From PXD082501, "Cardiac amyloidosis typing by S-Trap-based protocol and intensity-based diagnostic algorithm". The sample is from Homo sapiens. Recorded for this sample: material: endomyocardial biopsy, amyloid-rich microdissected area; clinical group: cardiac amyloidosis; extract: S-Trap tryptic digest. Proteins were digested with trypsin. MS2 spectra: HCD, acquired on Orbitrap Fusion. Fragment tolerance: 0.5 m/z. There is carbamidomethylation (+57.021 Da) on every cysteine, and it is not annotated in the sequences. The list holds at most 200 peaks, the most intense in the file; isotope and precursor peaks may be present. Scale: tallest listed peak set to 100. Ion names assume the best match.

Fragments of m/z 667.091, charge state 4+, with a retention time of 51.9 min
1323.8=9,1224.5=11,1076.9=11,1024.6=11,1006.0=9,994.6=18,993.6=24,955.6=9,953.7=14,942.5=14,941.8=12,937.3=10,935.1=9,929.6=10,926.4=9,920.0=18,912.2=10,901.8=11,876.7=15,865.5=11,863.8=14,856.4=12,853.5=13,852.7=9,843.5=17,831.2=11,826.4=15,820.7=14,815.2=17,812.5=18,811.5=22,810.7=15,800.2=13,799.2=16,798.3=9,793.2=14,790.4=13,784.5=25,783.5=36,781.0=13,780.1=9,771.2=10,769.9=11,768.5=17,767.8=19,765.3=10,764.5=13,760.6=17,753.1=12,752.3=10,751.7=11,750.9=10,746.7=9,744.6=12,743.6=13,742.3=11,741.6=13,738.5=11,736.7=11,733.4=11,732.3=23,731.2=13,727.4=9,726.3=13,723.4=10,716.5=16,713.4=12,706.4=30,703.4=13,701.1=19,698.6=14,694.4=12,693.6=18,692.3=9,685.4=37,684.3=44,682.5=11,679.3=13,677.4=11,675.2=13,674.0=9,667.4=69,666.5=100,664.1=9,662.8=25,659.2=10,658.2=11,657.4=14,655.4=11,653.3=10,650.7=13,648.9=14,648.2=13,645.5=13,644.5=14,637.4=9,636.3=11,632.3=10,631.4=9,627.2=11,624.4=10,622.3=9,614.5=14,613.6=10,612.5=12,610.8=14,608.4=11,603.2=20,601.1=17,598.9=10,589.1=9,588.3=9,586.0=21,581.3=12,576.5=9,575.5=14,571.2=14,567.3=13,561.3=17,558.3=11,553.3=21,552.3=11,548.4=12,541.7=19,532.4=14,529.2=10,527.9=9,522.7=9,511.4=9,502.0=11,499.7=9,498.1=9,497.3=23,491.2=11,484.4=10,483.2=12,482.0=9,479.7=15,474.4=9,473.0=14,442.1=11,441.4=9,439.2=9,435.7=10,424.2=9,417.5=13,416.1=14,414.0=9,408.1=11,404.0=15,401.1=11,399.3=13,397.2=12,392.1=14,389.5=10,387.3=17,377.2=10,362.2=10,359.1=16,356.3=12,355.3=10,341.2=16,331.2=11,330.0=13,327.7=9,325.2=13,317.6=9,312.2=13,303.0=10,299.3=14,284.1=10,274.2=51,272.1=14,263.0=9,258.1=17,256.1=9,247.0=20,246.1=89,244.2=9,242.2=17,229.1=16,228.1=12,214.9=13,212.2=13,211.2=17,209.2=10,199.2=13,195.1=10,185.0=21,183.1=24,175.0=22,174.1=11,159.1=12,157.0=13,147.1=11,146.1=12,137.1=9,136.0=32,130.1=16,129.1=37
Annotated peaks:
| m/z | ion |
|---|---|
| 175.0 | y1 |
| 553.3 | y4 |
| 684.3 | y5 |
| 783.5 | y6 |
| 993.6 | y8 |
| 274.2 | b2 |
| 387.3 | b3 |
| 648.9 | b12++ |
| 256.1 | b2-H2O |
| 246.1 | a2 |
| 994.6 | y8 isotope |
Candidates, best first:
  CIIPNETKSPGVM[Oxidation]DNPLVMHQLR, probability 99%
Elemental formula: C113H189N33O35S3 | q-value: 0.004 | Protein match: Myosin-7 (MYH7, P12883) | Precursor neutral mass: 2664.335 Da | Stretches of unproven order: C1-I2, P4-V12, M13-N15, P16-L17, H20-L22